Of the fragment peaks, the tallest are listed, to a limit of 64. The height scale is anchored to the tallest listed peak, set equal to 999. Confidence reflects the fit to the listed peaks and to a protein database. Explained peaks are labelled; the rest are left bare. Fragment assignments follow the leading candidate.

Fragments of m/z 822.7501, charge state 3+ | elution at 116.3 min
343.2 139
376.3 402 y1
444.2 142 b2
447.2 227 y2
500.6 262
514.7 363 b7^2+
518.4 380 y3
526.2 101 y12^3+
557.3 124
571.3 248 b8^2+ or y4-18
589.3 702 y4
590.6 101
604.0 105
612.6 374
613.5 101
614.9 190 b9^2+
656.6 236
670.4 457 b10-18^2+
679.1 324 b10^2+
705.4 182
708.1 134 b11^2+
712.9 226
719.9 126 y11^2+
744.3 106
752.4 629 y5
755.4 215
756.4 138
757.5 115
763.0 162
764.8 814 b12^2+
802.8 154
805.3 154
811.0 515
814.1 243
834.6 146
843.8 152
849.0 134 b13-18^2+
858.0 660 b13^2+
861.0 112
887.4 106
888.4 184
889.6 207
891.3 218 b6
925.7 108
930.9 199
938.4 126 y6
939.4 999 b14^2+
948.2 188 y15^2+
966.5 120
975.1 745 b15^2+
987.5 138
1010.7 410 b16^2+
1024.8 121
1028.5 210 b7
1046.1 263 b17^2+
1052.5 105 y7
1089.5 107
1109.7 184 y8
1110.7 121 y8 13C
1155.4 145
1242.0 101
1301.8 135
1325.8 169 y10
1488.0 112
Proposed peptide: [+229.1629]-VDQMMGHLSEGNWYAAAK[+229.1629] (0.99)
PTMs: a TMT 6/10/11-plex tag on the N-terminus and a TMT 6/10/11-plex tag on K18
Theoretical neutral mass: 2465.2237 Da
Precursor error: +1.9 ppm
Bonds covered: 14 of 17
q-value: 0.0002
Source protein: dihydropyrimidine dehydrogenase (NADP(+)) (PAPYR_2780, A0ABQ8UP25)

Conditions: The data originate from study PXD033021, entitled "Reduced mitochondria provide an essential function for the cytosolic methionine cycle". Source organism: Paratrimastix pyriformis. Sample details: material: cells; tmt channels: differential centrifugation subcellular fractions (LOPIT). enzyme=trypsin. Fragmentation: CID; instrument: Orbitrap Fusion. MS2 resolution: low (0.5 m/z tolerance).